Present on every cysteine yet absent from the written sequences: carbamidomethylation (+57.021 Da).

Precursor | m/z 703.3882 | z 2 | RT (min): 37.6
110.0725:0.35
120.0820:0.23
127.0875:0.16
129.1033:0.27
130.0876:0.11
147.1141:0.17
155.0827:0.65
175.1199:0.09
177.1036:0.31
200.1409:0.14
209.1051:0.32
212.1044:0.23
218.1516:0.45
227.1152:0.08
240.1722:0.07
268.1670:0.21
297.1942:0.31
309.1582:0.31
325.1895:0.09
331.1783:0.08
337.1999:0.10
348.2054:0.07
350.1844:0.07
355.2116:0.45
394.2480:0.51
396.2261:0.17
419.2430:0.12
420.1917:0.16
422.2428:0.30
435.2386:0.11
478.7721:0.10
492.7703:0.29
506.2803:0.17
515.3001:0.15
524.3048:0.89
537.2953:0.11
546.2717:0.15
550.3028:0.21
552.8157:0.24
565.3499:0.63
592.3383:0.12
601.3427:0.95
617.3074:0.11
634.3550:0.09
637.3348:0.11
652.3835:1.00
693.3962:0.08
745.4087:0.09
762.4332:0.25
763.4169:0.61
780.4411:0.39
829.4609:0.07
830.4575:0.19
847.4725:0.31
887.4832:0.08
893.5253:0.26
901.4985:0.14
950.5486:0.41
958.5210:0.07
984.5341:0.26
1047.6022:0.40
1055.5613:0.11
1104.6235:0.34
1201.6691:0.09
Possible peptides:
- GFPGPGLQSPLHAK (almost certain, 99%)
Molecular formula: C65H100N18O17
Theoretical neutral mass: 1404.7514 Da
Explained intensity: 76%
Bond coverage: 11 of 13
Source protein: Vasorin (VASN, Q6EMK4)
Organism: Homo sapiens
Precursor neutral mass: 1404.762 Da
Order not shown by the fragments: G1-F2, P10-L11
Identified fragments: 147.1141 y1, 218.1516 y2, 355.2116 y3, 565.3499 y5, 652.3835 y6, 780.4411 y7, 893.5253 y8, 950.5486 y9, 1047.6022 y10, 524.3048 y10(2+), 1104.6235 y11, 552.8157 y11(2+), 1201.6691 y12, 601.3427 y12(2+), 129.1033 y1-18, 130.0876 y1-17, 200.1409 y2-18, 337.1999 y3-18, 762.4332 y7-18, 763.4169 y7-17, 515.3001 y10-18(2+), 592.3383 y12-18(2+), 177.1036 a2, 127.0875 PG-28 internal, 155.0827 PG internal, 209.1051 HA internal, 212.1044 GPG internal, 268.1670 PGL internal, 309.1582 PGPG internal, 325.1895 GPGL internal, 348.2054 PLH internal, 396.2261 PGLQ internal, 419.2430 PLHA internal, 422.2428 PGPGL internal, 435.2386 SPLH internal, 550.3028 PGPGLQ internal, 110.0725 immonium H, 120.0820 immonium F

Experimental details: Organism of origin: Homo sapiens. Fragmentation: HCD.